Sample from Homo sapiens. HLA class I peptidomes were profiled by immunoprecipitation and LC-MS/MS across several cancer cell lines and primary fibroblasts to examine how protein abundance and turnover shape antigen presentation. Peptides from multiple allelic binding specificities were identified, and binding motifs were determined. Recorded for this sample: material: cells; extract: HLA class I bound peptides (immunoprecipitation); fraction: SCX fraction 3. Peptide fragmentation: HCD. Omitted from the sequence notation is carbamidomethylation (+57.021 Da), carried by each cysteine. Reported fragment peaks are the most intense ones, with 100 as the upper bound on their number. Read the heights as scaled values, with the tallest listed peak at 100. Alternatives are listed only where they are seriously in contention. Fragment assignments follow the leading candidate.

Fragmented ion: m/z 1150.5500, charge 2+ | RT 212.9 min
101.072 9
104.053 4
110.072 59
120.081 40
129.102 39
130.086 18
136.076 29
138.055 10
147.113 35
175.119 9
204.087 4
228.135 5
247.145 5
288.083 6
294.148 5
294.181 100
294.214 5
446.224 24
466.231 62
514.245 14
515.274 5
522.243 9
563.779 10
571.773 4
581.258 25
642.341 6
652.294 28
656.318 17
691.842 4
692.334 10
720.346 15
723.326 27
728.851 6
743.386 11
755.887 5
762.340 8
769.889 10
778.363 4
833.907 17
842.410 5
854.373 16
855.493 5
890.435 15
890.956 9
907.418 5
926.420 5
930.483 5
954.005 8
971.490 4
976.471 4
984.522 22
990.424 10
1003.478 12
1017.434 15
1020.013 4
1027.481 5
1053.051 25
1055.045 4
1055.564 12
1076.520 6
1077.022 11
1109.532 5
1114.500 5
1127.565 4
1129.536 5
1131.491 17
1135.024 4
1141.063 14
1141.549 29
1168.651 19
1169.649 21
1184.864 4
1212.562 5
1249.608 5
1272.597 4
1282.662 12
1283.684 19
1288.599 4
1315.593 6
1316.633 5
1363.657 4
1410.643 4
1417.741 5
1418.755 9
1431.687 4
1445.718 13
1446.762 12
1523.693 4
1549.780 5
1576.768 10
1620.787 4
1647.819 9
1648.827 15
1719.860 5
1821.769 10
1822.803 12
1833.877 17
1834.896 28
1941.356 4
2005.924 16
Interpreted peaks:
* 294.18 = y2+
* 466.23 = y4+
* 120.08 = immonium F
* 129.10 = y1-H2O+
* 147.11 = y1+
* 136.08 = immonium Y
* 1141.55 = parent-H2O++
* 652.29 = y6+
* 1834.90 = b16+
* 723.33 = y7+
* 581.26 = y5+
* 984.52 = b8+
* 1169.65 = b10+ isotope
* 1283.68 = b11+
* 1168.65 = b10+
* 130.09 = y1-NH3+
* 854.37 = y8+
* 1648.83 = b14+
* 1017.43 = y9+
* 1055.56 = b9+
* 1446.76 = b12+
* 1077.02 = y19++
* 288.08 = int. DGD
* 642.34 = b11++
* 228.14 = int. LN
* 515.27 = b4+
* 855.49 = b7+
* 1719.86 = b15+
* 104.05 = immonium M
Sequences that fit:
1) FPNRLNLEAIN[Deamidated]YMAADGDFK | 0.98
PTMs: deamidation on N11 | Elemental formula: C103H154N26O32S | Calculated mass: 2299.0943 Da | Precursor mass error: -3.9 ppm | Share of listed intensity explained: 51% | Backbone bonds with an ion: 14 of 19 | Protein match: Galectin-1 (LGALS1, P09382) | Position in protein: 109-128 | Precursor neutral mass: 2299.085 Da | Stretches of unproven order: P2-R4, L5-L7, G17-D18